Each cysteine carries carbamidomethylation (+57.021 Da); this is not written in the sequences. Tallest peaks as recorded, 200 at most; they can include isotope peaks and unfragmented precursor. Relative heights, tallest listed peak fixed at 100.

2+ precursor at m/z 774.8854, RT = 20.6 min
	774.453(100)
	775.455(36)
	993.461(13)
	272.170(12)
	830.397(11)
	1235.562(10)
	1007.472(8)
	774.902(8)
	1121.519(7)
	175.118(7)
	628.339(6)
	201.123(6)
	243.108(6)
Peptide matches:
1) VTINQYSDNEIPR | 99%
Molecular formula: C66H105N19O24; Precursor mass error: -1.1 ppm; Intensity explained: 34%; Bonds covered: 8 of 12; Observed mass: 1547.756 Da; Order not fixed by the main ion series: V1-T2, S7-D8, N9-I11
Fragment assignments: 175.118 [y(1)], 272.170 [y(2)], 628.339 [y(5)], 830.397 [y(7)], 993.461 [y(8)], 1121.519 [y(9)], 1235.562 [y(10)], 201.123 [b(2)], 243.108 [internal-NQ]

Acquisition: Metaproteomic analysis of biological traces recovered from historical garments to identify proteins from humans, microbes and other organisms. Thirteen textile samples were analysed. The peptides result from digestion with trypsin. The instrument in this experiment was Orbitrap Astral.